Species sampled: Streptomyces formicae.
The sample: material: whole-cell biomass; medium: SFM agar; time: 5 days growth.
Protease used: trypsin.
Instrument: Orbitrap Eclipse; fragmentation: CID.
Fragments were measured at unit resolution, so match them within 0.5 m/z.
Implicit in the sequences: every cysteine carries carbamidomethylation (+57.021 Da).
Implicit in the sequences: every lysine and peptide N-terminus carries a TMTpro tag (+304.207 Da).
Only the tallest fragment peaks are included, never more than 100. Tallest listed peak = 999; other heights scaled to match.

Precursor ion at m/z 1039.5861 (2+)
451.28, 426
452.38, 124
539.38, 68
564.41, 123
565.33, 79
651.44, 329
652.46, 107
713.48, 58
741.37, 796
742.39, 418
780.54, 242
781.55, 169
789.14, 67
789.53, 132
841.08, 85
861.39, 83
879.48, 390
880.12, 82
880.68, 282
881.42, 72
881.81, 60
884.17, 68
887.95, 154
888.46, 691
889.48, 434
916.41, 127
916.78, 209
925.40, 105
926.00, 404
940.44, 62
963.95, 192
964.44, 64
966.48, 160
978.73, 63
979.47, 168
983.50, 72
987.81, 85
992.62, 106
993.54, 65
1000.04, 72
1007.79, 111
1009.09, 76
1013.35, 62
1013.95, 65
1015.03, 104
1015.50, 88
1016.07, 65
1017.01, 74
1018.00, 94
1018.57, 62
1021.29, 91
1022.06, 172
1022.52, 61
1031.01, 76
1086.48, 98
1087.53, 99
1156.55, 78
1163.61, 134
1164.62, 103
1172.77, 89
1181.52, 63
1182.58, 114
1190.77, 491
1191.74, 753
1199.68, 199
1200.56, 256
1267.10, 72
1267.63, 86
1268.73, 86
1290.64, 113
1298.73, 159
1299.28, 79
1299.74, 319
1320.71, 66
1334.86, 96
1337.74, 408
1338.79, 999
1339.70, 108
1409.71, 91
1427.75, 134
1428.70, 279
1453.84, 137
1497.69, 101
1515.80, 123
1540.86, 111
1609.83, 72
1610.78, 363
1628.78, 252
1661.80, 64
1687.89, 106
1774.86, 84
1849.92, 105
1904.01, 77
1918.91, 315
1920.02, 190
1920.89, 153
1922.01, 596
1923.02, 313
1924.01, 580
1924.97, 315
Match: SFSDFPTIVESIK (confident)
Modified residues: only the fixed ones
Elemental formula: C84[13C]14H154N16[15N]4O28
Calculated mass: 2077.1593 Da
Mass error: -0.8 ppm
Bond coverage: 9 of 12
Residues the ladder does not order: S1-F2, S3-D4, P6-T7
Fragment assignments:
- y1, 451.28
- y2, 564.41
- y3, 651.44
- y4, 780.54
- y5, 879.48
- y6, 992.62
- y8, 1190.77
- y9, 1337.74
- b2, 539.38
- b4, 741.37
- b5, 888.46
- b7, 1086.48
- b8, 1199.68
- b9, 1298.73
- b10, 1427.75
- y9-NH3, 1320.71
- b8-H2O, 1181.52
- b10-H2O, 1409.71
- b12-H2O, 1609.83
- a4, 713.48
- y1 13C, 452.38
- y3 13C, 652.46
- b4 13C, 742.39
- b5 13C, 889.48
- y6 13C, 993.54